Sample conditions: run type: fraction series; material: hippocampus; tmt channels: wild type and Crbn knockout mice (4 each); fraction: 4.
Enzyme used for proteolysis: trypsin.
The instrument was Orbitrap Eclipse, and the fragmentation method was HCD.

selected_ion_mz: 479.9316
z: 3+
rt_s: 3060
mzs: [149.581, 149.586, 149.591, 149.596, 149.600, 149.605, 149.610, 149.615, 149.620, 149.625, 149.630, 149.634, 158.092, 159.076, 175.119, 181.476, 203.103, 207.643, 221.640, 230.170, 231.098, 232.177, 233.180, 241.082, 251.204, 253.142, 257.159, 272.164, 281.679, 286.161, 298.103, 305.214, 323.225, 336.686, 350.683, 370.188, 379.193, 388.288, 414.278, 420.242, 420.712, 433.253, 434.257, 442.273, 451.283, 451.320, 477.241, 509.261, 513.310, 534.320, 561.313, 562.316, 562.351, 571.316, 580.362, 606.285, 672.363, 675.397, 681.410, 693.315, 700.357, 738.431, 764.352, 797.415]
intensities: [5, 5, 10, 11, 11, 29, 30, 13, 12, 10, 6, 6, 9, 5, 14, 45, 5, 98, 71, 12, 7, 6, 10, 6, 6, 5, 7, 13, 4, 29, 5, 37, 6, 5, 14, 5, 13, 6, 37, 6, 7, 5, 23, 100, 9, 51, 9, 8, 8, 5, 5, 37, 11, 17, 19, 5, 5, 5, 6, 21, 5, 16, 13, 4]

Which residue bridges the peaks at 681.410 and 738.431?
Peak-to-peak difference 57.021; matches glycine (G), residue mass 57.021.

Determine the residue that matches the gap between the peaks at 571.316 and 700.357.
Subtraction gives 129.041, which matches the residue mass of glutamate (E) (129.043).

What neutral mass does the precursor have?
The calculation (m/z − 1.00728) × 3 returns 1436.773 Da.

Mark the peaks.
[(451.320, "y1"), (580.362, "y2"), (681.410, "y3"), (738.431, "y4"), (442.273, "b1"), (221.640, "b1^2"), (571.316, "b2"), (286.161, "b2^2"), (700.357, "b3"), (350.683, "b3^2"), (379.193, "b4^2"), (562.351, "y2-H2O"), (281.679, "y2-H2O^2"), (370.188, "b4-H2O^2"), (420.712, "b5-H2O^2"), (414.278, "a1"), (672.363, "a3"), (305.214, "cleaved tag")]

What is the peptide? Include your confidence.
[TMTpro]-HEEGTEK[TMTpro]
How sure: 0.99
Competing matches: none found